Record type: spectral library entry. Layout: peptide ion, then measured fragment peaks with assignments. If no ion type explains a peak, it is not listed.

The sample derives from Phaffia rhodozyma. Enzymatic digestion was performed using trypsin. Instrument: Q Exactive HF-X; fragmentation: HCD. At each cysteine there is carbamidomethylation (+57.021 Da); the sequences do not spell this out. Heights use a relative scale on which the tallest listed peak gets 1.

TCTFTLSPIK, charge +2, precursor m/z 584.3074
120.081, 0.067 "immonium F"
129.102, 0.110 "y1-H2O"
130.086, 0.105 "y1-NH3"
133.043, 0.047 "immonium C(cam)"
147.113, 0.265 "y1"
183.149, 0.084 "internal-PI-CO"
187.144, 0.053 "internal-TL-CO"
211.144, 0.074 "internal-PI"
215.139, 0.033 "internal-TL"
221.128, 0.043 "internal-TF-CO"
231.113, 0.029 "internal-TF-H2O"
234.091, 0.289 "a2"
244.075, 0.038 "b2-H2O"
249.123, 0.064 "internal-TF"
260.197, 0.050 "y2"
262.085, 0.621 "b2"
298.176, 0.056 "internal-LSP"
302.171, 0.025 "internal-TLS"
332.161, 0.036 "internal-TFT-H2O"
339.239, 0.032 "y3-H2O"
345.122, 0.099 "b3-H2O"
350.171, 0.038 "internal-TFT"
357.249, 0.707 "y3"
363.132, 0.086 "b3"
426.270, 0.038 "y4-H2O"
444.281, 0.413 "y4"
444.763, 0.262 "y8-H2O++"
492.192, 0.029 "b4-H2O"
524.779, 0.031 "y9-H2O++"
533.784, 0.031 "y9++"
539.356, 0.029 "y5-H2O"
557.365, 0.174 "y5"
658.413, 0.403 "y6"
787.471, 0.038 "y7-H2O"
805.481, 0.490 "y7"
888.519, 0.080 "y8-H2O"
906.529, 1.000 "y8"
1066.558, 0.055 "y9"
Estimated confidence: confident, 99%

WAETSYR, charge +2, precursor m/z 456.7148
136.076, 0.622 "immonium Y"
158.092, 0.093 "y1-NH3"
159.092, 0.982 "immonium W"
175.119, 0.580 "y1"
230.129, 0.265 "a2"
258.124, 0.150 "b2"
321.156, 0.087 "y2-NH3"
338.182, 0.165 "y2"
425.214, 0.193 "y3"
526.262, 0.494 "y4"
637.294, 0.182 "y5-H2O"
655.304, 1.000 "y5"
726.341, 0.983 "y6"
Estimated confidence: confident, 99%

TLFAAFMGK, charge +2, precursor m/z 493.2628
120.081, 0.173 "immonium F"
129.102, 0.033 "y1-H2O"
130.086, 0.011 "y1-NH3"
147.113, 0.028 "y1"
186.124, 0.023 "y2-H2O"
187.144, 1.000 "a2"
191.118, 0.047 "internal-FA-CO"
204.134, 0.102 "y2"
215.139, 0.221 "b2"
219.113, 0.073 "internal-FA"
233.165, 0.023 "internal-LF-CO"
261.159, 0.011 "internal-LF"
290.149, 0.131 "internal-FAA"
335.174, 0.161 "y3"
350.153, 0.016 "internal-AFM"
362.206, 0.020 "b3"
421.190, 0.033 "internal-AAFM"
437.218, 0.042 "internal-FAAF"
482.243, 0.097 "y4"
553.279, 0.137 "y5"
624.317, 0.162 "y6"
771.385, 0.357 "y7"
884.467, 0.011 "y8"
Estimated confidence: confident, 99%

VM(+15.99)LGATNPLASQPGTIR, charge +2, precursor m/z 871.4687
175.119, 0.091 "y1"
247.111, 0.420 "b2"
296.197, 0.041 "b3-CH4SO"
318.148, 0.049 "internal-M(+15.99)LG"
325.187, 0.061 "internal-NPL"
360.195, 0.107 "b3"
389.185, 0.082 "internal-M(+15.99)LGA"
417.215, 0.062 "b4"
424.254, 0.077 "b5-CH4SO"
460.258, 0.055 "a5"
488.254, 0.099 "b5"
520.297, 0.053 "y10++"
526.298, 0.053 "y5-NH3"
543.325, 0.467 "y5"
571.290, 0.049 "b6-H2O"
671.383, 0.113 "y6"
685.334, 0.042 "b7-H2O"
703.343, 0.076 "b7"
758.416, 0.256 "y7"
829.450, 0.154 "y8"
942.533, 0.074 "y9"
1039.589, 1.000 "y10"
1153.633, 0.282 "y11"
1254.683, 0.201 "y12"
1325.714, 0.068 "y13"
1382.745, 0.136 "y14"
1383.746, 0.136 "y14 isotope"
1495.824, 0.128 "y15"
1496.823, 0.131 "y15 isotope"
Estimated confidence: confident, 99%

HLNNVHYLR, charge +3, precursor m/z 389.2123
110.072, 1.000 "immonium H"
136.076, 0.119 "immonium Y"
158.092, 0.039 "y1-NH3"
175.119, 0.297 "y1"
223.155, 0.110 "a2"
228.134, 0.054 "internal-LN"
229.093, 0.051 "internal-NN"
251.150, 0.218 "b2"
273.134, 0.029 "internal-HY-CO"
288.203, 0.135 "y2"
294.666, 0.164 "y4++"
301.129, 0.054 "internal-HY"
347.183, 0.058 "b3-H2O"
358.185, 0.048 "b6++"
365.193, 0.068 "b3"
383.537, 0.052 "prec-NH3+++"
401.222, 0.037 "y6++"
449.730, 0.033 "y7-NH3++"
451.267, 0.412 "y3"
458.243, 0.070 "y7++"
479.236, 0.258 "b4"
514.786, 0.040 "y8++"
550.309, 0.081 "a5"
578.305, 0.143 "b5"
588.325, 0.403 "y4"
687.392, 0.045 "y5"
801.434, 0.043 "y6"
Estimated confidence: confident, 99%